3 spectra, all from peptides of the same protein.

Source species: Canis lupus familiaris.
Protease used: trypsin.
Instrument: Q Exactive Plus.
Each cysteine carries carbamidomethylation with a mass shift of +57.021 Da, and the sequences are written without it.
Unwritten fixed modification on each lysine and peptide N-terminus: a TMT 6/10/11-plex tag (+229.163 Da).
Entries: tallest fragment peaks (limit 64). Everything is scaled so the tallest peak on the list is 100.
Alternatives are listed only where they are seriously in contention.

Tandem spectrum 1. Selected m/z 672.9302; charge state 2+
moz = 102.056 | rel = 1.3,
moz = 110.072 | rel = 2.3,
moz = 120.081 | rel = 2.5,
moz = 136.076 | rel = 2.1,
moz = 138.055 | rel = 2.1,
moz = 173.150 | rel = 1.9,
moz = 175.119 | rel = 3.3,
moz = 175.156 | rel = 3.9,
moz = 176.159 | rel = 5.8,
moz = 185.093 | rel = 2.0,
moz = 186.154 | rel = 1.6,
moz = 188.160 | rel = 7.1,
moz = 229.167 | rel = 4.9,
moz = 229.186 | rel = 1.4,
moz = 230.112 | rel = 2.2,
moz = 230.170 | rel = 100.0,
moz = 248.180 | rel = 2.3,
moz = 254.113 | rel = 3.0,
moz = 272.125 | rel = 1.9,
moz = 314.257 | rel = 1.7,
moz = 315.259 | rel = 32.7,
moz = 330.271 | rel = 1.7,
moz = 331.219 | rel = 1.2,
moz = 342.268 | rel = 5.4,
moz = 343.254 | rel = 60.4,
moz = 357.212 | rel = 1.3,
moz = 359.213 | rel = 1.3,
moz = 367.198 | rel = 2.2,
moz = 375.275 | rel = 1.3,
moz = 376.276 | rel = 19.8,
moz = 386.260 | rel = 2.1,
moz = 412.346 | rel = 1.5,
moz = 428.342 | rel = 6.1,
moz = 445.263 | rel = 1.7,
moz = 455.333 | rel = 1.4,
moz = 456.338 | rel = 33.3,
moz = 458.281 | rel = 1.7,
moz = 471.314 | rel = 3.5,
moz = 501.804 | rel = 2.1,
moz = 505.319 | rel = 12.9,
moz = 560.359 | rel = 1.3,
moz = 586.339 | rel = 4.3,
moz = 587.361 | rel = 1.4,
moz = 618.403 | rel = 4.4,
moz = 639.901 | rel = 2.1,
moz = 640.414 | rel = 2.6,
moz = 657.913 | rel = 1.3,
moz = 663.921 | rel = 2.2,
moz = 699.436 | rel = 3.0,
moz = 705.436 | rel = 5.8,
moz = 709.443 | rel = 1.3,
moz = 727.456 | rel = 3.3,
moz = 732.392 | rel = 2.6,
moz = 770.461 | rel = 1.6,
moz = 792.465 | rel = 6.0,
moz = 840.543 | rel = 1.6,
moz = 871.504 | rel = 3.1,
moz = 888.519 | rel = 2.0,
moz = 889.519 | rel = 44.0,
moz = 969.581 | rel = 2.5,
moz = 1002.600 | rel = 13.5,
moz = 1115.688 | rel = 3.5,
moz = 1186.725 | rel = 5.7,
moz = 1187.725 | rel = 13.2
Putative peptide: ILPSSIEK
Match probability: 99%
Assignments: 376.276 = y(1)+, 505.319 = y(2)+, 618.403 = y(3)+, 705.436 = y(4)+, 792.465 = y(5)+, 889.519 = y(6)+, 445.263 = y(6)++, 1002.600 = y(7)+, 501.804 = y(7)++, 343.254 = b(1)+, 456.338 = b(2)+, 727.456 = b(5)+, 840.543 = b(6)+, 969.581 = b(7)+, 871.504 = y(6)-H2O+, 709.443 = b(5)-H2O+, 315.259 = a(1)+, 428.342 = a(2)+, 663.921 = parent-H2O++, 185.093 = int(PS), 254.113 = int(PSS-H2O), 272.125 = int(PSS), 102.056 = immonium E, 230.170 = intact tag

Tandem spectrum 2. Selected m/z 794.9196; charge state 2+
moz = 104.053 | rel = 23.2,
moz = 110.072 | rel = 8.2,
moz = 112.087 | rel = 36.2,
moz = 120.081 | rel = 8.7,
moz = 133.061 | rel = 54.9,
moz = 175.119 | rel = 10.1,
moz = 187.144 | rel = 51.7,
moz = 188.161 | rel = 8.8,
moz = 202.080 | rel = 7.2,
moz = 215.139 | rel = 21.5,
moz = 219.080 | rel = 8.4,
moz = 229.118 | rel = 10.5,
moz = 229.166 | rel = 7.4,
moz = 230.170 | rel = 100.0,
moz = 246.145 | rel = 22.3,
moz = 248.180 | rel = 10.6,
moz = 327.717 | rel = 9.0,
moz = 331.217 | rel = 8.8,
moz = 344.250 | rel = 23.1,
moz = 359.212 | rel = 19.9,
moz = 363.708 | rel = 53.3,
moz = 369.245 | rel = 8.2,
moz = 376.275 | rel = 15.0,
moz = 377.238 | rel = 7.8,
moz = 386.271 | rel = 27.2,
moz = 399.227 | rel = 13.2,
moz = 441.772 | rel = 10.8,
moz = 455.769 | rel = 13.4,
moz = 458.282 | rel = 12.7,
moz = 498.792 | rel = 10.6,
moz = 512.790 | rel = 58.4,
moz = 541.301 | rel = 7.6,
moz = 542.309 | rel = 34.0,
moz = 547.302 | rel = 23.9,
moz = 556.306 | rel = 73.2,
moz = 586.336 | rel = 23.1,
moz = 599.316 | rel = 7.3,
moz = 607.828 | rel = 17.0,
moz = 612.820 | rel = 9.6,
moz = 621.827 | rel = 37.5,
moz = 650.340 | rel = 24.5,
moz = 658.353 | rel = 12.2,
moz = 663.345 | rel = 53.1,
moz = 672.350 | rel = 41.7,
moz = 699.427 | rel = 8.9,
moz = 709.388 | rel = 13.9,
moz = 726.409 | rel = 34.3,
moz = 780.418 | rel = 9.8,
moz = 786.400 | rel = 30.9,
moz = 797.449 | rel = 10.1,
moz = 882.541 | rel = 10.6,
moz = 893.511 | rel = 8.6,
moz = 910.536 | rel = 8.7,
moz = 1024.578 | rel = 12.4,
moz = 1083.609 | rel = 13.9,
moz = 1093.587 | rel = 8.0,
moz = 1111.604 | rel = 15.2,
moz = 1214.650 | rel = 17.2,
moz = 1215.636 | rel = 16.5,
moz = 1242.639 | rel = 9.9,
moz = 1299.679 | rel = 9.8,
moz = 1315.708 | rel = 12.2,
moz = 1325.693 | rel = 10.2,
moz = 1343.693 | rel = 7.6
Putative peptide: RPQDALNSMTLN
Match probability: 99%
Assignments: 133.061 = y(1)+, 246.145 = y(2)+, 386.271 = b(1)+, 726.409 = b(4)+, 797.449 = b(5)+, 910.536 = b(6)+, 455.769 = b(6)++, 1024.578 = b(7)+, 512.790 = b(7)++, 1111.604 = b(8)+, 556.306 = b(8)++, 1242.639 = b(9)+, 621.827 = b(9)++, 1343.693 = b(10)+, 672.350 = b(10)++, 229.118 = y(2)-NH3+, 709.388 = b(4)-NH3+, 780.418 = b(5)-NH3+, 893.511 = b(6)-NH3+, 1093.587 = b(8)-H2O+, 547.302 = b(8)-H2O++, 612.820 = b(9)-H2O++, 1325.693 = b(10)-H2O+, 663.345 = b(10)-H2O++, 882.541 = a(6)+, 1083.609 = a(8)+, 1214.650 = a(9)+, 786.400 = parent-NH3++, 187.144 = int(TL-CO), 202.080 = int(NS), 215.139 = int(TL), 219.080 = int(SM), 104.053 = immonium M, 112.087 = immonium R-NH3, 230.170 = intact tag

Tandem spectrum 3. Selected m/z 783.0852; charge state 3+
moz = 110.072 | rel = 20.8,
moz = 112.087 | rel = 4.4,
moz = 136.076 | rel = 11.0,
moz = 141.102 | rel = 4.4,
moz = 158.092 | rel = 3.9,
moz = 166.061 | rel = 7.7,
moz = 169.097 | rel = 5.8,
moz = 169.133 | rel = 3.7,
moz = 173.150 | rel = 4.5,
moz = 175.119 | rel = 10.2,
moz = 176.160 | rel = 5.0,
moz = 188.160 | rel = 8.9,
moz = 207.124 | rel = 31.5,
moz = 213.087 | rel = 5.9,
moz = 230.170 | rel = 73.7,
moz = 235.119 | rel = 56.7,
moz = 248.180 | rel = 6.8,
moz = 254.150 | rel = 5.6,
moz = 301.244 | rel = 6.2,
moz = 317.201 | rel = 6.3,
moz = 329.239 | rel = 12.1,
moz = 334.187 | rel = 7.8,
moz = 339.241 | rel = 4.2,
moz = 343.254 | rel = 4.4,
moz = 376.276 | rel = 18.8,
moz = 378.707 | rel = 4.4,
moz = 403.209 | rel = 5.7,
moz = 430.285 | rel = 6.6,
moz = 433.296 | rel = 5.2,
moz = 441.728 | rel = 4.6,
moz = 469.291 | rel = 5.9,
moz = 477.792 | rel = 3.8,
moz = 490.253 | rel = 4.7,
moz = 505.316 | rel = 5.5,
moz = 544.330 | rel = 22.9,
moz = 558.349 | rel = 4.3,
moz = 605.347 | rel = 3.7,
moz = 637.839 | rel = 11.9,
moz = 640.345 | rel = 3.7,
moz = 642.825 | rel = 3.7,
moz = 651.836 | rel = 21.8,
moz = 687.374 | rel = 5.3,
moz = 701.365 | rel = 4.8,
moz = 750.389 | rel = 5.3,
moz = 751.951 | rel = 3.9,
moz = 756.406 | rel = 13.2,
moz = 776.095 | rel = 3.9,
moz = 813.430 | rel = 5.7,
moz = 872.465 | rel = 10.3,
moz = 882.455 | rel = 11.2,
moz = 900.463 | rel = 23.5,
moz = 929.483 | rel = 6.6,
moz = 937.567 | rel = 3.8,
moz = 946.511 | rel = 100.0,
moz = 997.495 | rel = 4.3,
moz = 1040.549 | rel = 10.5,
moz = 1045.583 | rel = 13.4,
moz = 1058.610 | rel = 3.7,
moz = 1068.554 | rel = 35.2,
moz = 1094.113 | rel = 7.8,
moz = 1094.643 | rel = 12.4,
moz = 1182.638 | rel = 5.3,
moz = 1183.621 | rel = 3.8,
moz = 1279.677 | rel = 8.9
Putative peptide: VTNPDGSPAPHVPVGIQNYR
Match probability: 99%
Assignments: 175.119 = y(1)+, 750.389 = y(6)+, 946.511 = y(8)+, 1045.583 = y(9)+, 1182.638 = y(10)+, 640.345 = y(11)++, 329.239 = b(1)+, 430.285 = b(2)+, 544.330 = b(3)+, 756.406 = b(5)+, 813.430 = b(6)+, 900.463 = b(7)+, 1068.554 = b(9)+, 651.836 = b(11)++, 701.365 = b(12)++, 158.092 = y(1)-NH3+, 929.483 = y(8)-NH3+, 882.455 = b(7)-H2O+, 642.825 = b(11)-H2O++, 301.244 = a(1)+, 872.465 = a(7)+, 141.102 = int(PA-CO), 169.097 = int(PA), 207.124 = int(PH-CO), 213.087 = int(PD), 235.119 = int(PH), 254.150 = int(PVG), 334.187 = int(PHV), 403.209 = int(PAPH), 110.072 = immonium H, 112.087 = immonium R-NH3, 136.076 = immonium Y, 230.170 = intact tag

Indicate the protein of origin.
Complement C3 (C3, A0A8C0NYP3).